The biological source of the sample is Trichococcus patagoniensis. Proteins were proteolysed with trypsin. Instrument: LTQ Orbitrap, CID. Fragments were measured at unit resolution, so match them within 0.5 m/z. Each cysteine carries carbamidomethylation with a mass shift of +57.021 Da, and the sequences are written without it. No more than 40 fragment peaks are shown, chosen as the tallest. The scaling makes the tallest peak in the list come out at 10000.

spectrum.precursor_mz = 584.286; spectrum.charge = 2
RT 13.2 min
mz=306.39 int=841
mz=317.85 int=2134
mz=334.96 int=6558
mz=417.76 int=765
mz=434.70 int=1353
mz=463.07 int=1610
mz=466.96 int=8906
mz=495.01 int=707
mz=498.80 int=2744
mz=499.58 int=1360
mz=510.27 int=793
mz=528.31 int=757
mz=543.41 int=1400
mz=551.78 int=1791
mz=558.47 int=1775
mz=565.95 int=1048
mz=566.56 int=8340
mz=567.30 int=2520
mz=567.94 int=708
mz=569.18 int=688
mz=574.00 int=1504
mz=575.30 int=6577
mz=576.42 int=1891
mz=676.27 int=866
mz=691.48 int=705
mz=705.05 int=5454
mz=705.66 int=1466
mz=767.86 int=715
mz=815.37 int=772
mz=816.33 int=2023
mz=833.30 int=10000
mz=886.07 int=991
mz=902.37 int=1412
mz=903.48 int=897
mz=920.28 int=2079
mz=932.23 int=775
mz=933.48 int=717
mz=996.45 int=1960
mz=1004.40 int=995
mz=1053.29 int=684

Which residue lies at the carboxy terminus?
K = lysine.

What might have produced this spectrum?
NGYQQTDITK
Confidence: 99%
Other possibilities: nothing close

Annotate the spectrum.
m/z 317.85: b3-NH3
m/z 334.96: b3
m/z 463.07: b4
m/z 498.80: y8²⁺
m/z 574.00: b5-NH3
m/z 575.30: precursor-H2O²⁺
m/z 705.05: y6
m/z 815.37: y7-H2O
m/z 816.33: y7-NH3
m/z 833.30: y7
m/z 902.37: b8-H2O
m/z 903.48: b8-H2O iso1
m/z 920.28: b8
m/z 996.45: y8
m/z 1004.40: b9-NH3
m/z 1053.29: y9

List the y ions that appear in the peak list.
y6, y7, y8 and y9.